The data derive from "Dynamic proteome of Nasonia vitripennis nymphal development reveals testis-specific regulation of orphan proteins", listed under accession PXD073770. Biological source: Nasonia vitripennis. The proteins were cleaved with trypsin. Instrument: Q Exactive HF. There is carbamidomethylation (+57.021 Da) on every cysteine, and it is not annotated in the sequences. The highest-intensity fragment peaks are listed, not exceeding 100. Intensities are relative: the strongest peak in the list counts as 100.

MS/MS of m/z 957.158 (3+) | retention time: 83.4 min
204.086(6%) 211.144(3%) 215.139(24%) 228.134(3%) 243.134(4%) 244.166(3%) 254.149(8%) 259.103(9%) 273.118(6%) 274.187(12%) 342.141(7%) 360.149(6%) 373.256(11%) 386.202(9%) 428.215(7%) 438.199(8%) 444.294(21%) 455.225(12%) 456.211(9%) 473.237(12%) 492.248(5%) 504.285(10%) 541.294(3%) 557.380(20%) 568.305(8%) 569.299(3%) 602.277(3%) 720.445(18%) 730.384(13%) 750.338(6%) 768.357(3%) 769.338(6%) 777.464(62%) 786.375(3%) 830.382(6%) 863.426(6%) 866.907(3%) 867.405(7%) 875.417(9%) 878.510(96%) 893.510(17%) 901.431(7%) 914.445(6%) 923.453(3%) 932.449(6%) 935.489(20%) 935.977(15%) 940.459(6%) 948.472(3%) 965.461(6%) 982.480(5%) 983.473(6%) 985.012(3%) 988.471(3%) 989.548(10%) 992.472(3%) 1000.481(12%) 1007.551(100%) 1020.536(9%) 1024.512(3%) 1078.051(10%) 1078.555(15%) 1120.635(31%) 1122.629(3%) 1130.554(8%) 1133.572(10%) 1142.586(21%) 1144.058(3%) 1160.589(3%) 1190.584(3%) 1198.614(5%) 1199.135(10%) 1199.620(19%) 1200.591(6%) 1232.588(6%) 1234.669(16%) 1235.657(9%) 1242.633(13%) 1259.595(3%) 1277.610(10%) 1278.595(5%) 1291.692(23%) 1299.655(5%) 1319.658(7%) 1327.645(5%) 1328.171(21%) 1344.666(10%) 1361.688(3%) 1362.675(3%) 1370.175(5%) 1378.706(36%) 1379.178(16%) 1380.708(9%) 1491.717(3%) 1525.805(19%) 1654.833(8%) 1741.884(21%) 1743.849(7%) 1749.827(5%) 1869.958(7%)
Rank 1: ITGNSIEDAVKSEFSGNLETGYLAVVR, probability 99%
Formula: C125H201N33O44 | Calculated mass: 2868.4505 Da | Matched intensity: 77% | Bonds covered: 24 of 26 | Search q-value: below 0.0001 | Organism: Nasonia vitripennis
Ion assignments: 215.139: b2+, 228.134: int. NL, 243.134: int. IE, 244.166: a3+, 254.149: b3-H2O+, 259.103: int. GNS, 273.118: int. TGN, 274.187: y2+, 360.149: int. TGNS, 373.256: y3+, 386.202: b4+, 444.294: y4+, 455.225: b5-H2O+, 456.211: b5-NH3+, 473.237: b5+, 492.248: int. KSEF, 504.285: y9++, 557.380: y5+, 568.305: b6-H2O+, 569.299: b6-NH3+, 720.445: y6+, 777.464: y7+, 830.382: b8+, 866.907: b17-NH3++, 875.417: b17++, 878.510: y8+, 901.431: b9+, 923.453: b18-NH3++, 935.489: y17++, 982.480: b10-H2O+, 983.473: b10-NH3+, 985.012: y18++, 989.548: y9-H2O+, 1000.481: b10+, 1007.551: y9+, 1020.536: y19++, 1078.051: y20++, 1078.555: y20++ M+1, 1120.635: y10+, 1133.572: y21-H2O++, 1142.586: y21++, 1190.584: y22-NH3++, 1198.614: b12-NH3+, 1199.135: y22++, 1234.669: y11+, 1242.633: y23++, 1291.692: y12+, 1299.655: y24++, 1319.658: y25-NH3++, 1327.645: b13-NH3+, 1328.171: y25++, 1344.666: b13+, 1361.688: y13-NH3+, 1370.175: y26-NH3++, 1378.706: y13+, 1491.717: b14+, 1525.805: y14+, 1654.833: y15+, 1741.884: y16+, 1749.827: b17+, 1869.958: y17+